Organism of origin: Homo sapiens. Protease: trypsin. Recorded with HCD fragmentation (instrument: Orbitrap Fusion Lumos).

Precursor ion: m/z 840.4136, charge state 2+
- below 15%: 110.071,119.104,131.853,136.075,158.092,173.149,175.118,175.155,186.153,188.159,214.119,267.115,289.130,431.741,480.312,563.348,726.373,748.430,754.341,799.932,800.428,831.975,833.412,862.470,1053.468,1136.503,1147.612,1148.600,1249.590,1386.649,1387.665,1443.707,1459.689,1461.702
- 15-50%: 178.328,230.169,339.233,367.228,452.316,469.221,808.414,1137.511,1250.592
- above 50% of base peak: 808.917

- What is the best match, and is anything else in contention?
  {"[+229.1629]-HIM[+15.9949]GQNVADYMR": "firm"}

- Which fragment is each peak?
  - 110.071: imm H
- 136.075: imm Y
- 158.092: y1-17
- 175.118: y1
- 230.169: intact tag
- 289.130: y2-17
- 339.233: a1
- 367.228: b1
- 452.316: a2
- 469.221: y3
- 480.312: b2
- 563.348: b3-64
- 748.430: b5-64
- 808.414: p-64(2+)
- 862.470: b6-64
- 1053.468: y9
- 1136.503: y10-64
- 1137.511: y10-64 13C
- 1249.590: y11-64

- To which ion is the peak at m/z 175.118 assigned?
  The peak at m/z 175.118 is y1: the last residue (R), charge 1+.

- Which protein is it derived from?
  Large ribosomal subunit protein uL18 (RPL5, P46777), residues 198 to 209.